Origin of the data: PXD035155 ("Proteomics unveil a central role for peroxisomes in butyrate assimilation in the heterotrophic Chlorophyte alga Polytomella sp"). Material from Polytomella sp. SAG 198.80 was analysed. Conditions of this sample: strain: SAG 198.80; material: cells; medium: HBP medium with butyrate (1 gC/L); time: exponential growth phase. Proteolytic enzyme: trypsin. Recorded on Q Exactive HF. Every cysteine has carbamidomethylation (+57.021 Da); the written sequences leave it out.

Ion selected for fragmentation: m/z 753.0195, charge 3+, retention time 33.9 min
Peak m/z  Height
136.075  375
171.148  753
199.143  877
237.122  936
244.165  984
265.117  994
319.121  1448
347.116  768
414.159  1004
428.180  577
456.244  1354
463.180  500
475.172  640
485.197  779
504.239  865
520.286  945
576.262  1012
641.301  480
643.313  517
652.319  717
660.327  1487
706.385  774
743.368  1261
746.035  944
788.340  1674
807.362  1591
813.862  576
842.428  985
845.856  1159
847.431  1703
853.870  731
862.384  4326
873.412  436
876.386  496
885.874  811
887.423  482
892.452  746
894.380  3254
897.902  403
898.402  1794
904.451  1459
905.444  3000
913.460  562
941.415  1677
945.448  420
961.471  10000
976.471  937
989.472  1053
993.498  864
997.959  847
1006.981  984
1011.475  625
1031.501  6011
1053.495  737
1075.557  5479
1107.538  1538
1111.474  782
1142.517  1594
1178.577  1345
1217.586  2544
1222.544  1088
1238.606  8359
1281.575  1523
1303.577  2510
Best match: VVISAPSNDAPMFVM[+15.9949]GVNNEK plus a sodium ion in place of a proton (+21.982 Da), site not determined
Estimated confidence: 0.40
Alternatives: another sequence or form (confidence 0.60)
Marked peaks: 171.15 a2; 199.14 b2; 504.24 y4; 641.30 y11^2+; 660.33 y6; 743.37 y7-CH4SO; 807.36 y7; 813.86 y15-CH4SO^2+; 842.43 y8-CH4SO; 845.86 y15^2+; 862.38 y16-CH4SO^2+; 885.87 y16-NH3^2+; 887.42 b9-H2O; 894.38 y16^2+; 976.47 b10; 1053.50 y9; 1217.59 y11-CH4SO; 1281.58 y11